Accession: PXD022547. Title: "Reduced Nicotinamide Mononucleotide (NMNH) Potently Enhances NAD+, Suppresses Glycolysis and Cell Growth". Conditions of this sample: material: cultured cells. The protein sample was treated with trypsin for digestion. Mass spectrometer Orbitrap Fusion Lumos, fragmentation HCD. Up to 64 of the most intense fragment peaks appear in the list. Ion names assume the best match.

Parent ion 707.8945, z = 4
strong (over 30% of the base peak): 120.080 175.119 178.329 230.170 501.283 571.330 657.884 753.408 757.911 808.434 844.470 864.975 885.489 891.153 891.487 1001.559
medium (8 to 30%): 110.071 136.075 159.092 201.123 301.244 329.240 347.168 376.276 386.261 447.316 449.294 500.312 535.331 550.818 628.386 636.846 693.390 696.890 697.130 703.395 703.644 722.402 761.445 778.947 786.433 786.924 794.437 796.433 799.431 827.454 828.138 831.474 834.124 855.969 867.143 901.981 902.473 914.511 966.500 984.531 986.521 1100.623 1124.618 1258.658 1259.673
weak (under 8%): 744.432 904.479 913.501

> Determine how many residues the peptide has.
The peptide has 21 residues.

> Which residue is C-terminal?
Arginine [R].

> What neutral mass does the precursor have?
2827.549 Da, from (m/z − 1.00728) × 4.

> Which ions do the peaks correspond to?
885.489,b20³⁺
571.330,b8²⁺
175.119,y1
230.170,intact tag
1001.559,y7
501.283,y7²⁺
844.470,y13²⁺
757.911,b11²⁺
808.434,b12²⁺
753.408,y18³⁺
864.975,b13²⁺
657.884,y10²⁺
914.511,b14²⁺
828.138,b18³⁺
703.644,prec-NH3⁴⁺
984.531,y7-NH3
722.402,y11²⁺
834.124,y20³⁺
347.168,y3
799.431,b12-H2O²⁺
827.454,int. PK[TMT6plex]AEGD
703.395,prec-H2O⁴⁺
693.390,b10²⁺
636.846,b9²⁺
550.818,y8²⁺
628.386,b4
778.947,y12²⁺
329.240,b1
966.500,y15²⁺
855.969,b13-H2O²⁺
1124.618,b8-NH3
301.244,a1
761.445,b16³⁺
901.981,y14²⁺
1100.623,y8
449.294,b6²⁺

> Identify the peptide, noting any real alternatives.
- [TMT6plex]-VLEGLREDMLETLVPK[TMT6plex]AEGDR (confidence 0.99)